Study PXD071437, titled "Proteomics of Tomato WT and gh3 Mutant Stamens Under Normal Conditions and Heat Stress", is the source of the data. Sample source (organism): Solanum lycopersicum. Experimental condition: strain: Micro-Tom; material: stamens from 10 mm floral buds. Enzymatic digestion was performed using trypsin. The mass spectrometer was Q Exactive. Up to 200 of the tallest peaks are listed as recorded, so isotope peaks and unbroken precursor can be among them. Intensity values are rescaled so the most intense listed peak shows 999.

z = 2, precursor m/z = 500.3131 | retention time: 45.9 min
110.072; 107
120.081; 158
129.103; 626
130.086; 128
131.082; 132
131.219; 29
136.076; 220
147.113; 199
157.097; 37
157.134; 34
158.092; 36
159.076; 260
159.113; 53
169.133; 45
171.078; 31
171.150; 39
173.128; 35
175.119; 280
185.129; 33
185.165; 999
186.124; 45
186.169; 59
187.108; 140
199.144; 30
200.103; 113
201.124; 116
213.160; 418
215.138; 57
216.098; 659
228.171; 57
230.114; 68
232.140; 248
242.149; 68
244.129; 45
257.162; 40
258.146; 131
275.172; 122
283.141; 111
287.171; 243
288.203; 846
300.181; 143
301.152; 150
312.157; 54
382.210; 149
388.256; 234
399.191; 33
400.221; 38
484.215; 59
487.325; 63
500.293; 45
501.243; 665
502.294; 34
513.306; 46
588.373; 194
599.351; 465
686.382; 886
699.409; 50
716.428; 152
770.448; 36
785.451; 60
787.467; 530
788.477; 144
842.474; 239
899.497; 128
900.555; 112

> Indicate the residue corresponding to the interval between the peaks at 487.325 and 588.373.
The spacing comes out at 101.048. That corresponds to threonine (T), residue mass 101.048.

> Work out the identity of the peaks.
| m/z | ion |
|---|---|
| 129.10 | y1-H2O |
| 130.09 | y1-NH3 |
| 147.11 | y1 |
| 185.17 | a2 |
| 186.17 | a2 13C |
| 213.16 | b2 |
| 257.16 | y2-H2O |
| 258.15 | y2-NH3 |
| 275.17 | y2 |
| 283.14 | int(AQT-H2O) |
| 301.15 | int(AQT) |
| 388.26 | y3 |
| 400.22 | int(AQTV) |
| 487.33 | y4 |
| 513.31 | b5 |
| 588.37 | y5 |
| 699.41 | y6-NH3 |
| 716.43 | y6 |
| 770.45 | y7-NH3 |
| 787.47 | y7 |
| 788.48 | y7 13C |
| 900.56 | y8 |

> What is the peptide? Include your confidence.
VLAQTVLQK (99%)
Likely interfering peptide: TGGVSPVDLR (2+, m/z 500.78): b2 159.08, y1 175.12, b3 216.10, y2 288.20, y5 599.35, y6 686.38, y7 785.45, y8 842.47, y9 899.50